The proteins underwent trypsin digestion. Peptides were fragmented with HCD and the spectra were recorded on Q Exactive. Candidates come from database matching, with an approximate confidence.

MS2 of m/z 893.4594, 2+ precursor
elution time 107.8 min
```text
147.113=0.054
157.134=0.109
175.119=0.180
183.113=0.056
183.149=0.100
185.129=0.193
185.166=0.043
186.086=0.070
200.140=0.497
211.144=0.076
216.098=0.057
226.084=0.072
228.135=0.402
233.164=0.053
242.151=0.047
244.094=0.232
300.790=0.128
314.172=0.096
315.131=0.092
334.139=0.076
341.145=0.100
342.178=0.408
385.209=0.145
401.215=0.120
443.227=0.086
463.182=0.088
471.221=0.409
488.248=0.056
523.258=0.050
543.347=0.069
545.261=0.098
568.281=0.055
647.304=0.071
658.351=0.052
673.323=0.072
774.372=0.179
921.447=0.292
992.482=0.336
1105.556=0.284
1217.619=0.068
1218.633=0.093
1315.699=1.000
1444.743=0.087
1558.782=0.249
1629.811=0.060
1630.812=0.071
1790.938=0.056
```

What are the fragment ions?
175.119 → y1
401.215 → y3
488.248 → y4
545.261 → y5
673.323 → y6
774.372 → y7
921.447 → y8
992.482 → y9
1105.556 → y10
1218.633 → y11
1315.699 → y12
658.351 → y12^2+
1444.743 → y13
1558.782 → y14
1629.811 → y15
228.135 → b2
342.178 → b3
471.221 → b4
568.281 → b5
200.140 → a2
443.227 → a4
157.134 → int LA-CO
183.149 → int PI-CO
185.129 → int LA
186.086 → int AN
211.144 → int PI
216.098 → int NE-CO
226.084 → int NE-H2O
244.094 → int NE
315.131 → int ANE
341.145 → int NEP
1630.812 → y15 isotope

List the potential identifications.
[Carbamidomethyl]-VANEPILAFTQGSPER
Reliability: 90%

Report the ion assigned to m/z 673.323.
The ion y6 gives the peak at m/z 673.323; it corresponds to the last 6 residues (QGSPER), charge 1+.

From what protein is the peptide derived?
Delta-1-pyrroline-5-carboxylate dehydrogenase, mitochondrial (Aldh4a1, P0C2X9), residues 31 to 46 (shared; other genes: 2).